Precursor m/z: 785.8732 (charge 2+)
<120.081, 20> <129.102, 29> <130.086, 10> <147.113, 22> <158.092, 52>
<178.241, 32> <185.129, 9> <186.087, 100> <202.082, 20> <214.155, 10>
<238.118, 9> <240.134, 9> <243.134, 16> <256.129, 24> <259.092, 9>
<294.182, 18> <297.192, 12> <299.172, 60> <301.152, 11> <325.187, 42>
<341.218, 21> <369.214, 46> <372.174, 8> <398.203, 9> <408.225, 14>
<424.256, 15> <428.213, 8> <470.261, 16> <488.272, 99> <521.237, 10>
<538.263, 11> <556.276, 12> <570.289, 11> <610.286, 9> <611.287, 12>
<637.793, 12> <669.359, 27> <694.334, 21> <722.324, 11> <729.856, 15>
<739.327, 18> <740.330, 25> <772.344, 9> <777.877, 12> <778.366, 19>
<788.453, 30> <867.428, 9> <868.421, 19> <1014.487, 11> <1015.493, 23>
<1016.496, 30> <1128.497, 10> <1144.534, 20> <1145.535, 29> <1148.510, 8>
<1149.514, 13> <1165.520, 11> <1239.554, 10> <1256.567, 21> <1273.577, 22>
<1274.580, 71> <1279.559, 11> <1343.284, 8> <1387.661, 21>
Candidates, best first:
  NAIEEFKESDNFK, confident, 99%
Modifications: none
Formula: C69H103N17O25
Theoretical neutral mass: 1569.7311 Da
Mass error: +0.5 ppm
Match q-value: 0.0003
Species: Prevotella intermedia
Stretches of unproven order: N1-A2, S9-D10
Peak annotations: 186.087 is b2; 299.172 is b3; 158.092 is a2; 129.102 is y1-H2O; 147.113 is y1; 120.081 is imm(F); 739.327 is y6; 294.182 is y2; 408.225 is y3; 1014.487 is y8; 130.086 is y1-NH3; 867.428 is y7; 610.286 is y5; 372.174 is int. IEE; 428.213 is b4

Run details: organism=Prevotella intermedia ATCC 25611 = DSM 20706. Recorded for this sample: strain: ATCC 25611. Proteins were subjected to digestion with trypsin. Acquired on Orbitrap Fusion Lumos with HCD.